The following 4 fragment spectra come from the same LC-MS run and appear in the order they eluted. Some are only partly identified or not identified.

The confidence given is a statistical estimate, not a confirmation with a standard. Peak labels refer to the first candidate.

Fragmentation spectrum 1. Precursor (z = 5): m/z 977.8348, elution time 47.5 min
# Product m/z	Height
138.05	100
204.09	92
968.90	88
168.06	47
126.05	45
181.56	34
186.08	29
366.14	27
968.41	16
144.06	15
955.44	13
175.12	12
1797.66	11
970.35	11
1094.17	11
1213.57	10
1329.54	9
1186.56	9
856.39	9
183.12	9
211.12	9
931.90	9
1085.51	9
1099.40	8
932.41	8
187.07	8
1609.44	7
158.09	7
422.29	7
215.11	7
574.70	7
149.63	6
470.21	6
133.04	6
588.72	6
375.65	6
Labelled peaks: nothing assigned
First choice: no confident match

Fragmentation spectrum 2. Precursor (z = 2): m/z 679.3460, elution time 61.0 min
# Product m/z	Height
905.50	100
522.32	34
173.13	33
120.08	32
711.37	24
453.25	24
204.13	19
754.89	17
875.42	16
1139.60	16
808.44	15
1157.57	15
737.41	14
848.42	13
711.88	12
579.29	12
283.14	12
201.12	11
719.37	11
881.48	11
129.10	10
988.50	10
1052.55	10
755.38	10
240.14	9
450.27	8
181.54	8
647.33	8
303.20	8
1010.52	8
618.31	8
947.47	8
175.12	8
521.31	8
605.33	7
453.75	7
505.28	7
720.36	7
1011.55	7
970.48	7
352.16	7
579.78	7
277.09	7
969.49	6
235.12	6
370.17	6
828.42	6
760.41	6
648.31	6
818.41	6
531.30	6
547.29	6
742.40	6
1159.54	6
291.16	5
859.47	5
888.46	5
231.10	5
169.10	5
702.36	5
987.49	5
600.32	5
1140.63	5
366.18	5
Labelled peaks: nothing assigned
First choice: not identified

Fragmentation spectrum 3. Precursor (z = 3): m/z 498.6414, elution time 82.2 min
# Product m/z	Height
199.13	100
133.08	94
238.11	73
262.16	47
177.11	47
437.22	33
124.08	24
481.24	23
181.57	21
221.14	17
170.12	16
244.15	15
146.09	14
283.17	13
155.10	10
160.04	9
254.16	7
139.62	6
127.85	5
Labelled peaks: nothing assigned
First choice: no reliable match

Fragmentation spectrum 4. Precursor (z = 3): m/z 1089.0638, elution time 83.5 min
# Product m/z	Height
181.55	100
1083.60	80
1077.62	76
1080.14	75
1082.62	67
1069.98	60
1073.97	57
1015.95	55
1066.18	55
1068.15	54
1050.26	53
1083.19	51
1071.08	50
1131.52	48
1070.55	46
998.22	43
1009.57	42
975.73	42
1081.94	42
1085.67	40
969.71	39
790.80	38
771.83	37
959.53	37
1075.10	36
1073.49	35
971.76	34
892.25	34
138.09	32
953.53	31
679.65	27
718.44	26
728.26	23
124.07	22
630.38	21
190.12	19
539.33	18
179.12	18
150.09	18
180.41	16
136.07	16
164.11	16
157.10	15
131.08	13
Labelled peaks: nothing assigned
First choice: no confident match

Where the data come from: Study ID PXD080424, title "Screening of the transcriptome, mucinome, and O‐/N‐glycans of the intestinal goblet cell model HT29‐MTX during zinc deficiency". Species of origin: Homo sapiens. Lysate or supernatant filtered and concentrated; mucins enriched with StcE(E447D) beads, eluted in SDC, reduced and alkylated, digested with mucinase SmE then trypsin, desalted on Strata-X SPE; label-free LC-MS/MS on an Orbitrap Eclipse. Cleavage enzyme: trypsin. MS instrument: Orbitrap Eclipse | fragmentation: HCD.